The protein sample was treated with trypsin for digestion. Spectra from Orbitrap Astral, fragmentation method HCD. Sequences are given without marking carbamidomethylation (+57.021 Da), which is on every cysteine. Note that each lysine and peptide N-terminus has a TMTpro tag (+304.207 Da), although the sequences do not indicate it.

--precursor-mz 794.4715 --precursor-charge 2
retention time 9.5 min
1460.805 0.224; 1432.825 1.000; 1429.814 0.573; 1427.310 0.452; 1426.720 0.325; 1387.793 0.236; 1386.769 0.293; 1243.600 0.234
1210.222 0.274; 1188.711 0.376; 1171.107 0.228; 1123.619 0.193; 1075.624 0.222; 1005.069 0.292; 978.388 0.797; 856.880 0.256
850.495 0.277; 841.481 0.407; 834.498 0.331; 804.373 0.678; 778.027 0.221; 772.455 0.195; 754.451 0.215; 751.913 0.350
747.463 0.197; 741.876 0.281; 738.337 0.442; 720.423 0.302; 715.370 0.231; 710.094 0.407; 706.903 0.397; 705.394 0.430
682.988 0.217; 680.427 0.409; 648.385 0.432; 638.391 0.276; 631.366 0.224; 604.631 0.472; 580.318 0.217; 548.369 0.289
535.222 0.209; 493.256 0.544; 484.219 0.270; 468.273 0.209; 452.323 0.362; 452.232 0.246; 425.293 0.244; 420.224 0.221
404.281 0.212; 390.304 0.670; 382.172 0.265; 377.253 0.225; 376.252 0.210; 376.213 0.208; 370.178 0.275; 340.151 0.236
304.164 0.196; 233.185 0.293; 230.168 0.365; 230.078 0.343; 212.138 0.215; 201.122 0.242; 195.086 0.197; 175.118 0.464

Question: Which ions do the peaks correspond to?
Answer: 175.118 (y(1)) | 390.304 (a(1)) | 648.385 (b(3)) | 754.451 (y(8)) | 841.481 (y(9)) | 1075.624 (b(8)) | 1188.711 (b(9))

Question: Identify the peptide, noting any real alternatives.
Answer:
1) ITEVSLGALGPAR (almost certain)

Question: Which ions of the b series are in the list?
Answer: b3, b8 and b9.

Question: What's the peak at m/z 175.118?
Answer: The peak at m/z 175.118 is assigned to y(1), which represents the last residue (R), charge 1+.

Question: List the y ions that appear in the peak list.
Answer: y1, y8 and y9.